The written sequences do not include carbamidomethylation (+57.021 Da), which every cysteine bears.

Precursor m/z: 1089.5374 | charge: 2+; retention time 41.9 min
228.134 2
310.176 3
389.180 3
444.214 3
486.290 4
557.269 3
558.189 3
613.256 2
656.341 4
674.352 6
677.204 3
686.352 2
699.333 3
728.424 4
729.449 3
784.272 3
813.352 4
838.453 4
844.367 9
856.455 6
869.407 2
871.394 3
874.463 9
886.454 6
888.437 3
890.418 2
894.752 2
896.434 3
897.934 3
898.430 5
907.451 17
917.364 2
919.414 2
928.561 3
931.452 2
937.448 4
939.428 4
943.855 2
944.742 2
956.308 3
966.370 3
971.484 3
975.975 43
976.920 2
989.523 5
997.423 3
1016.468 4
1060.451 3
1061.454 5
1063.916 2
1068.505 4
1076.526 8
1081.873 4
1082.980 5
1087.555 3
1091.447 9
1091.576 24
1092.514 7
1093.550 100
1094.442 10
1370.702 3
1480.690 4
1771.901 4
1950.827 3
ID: NIPPYNTAATTANEAYPLEK (tentative, 60%) / other (tentative, 40%)
Precursor neutral mass: 2177.060 Da
Ion assignments:
228.134 b2
486.290 y4
699.333 b6
975.975 y18^2

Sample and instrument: The sample was obtained from Arabidopsis thaliana. Sample details: extract: IgG bead affinity purification, in-gel tryptic digest. Digestion was done with trypsin. Acquired on maXis.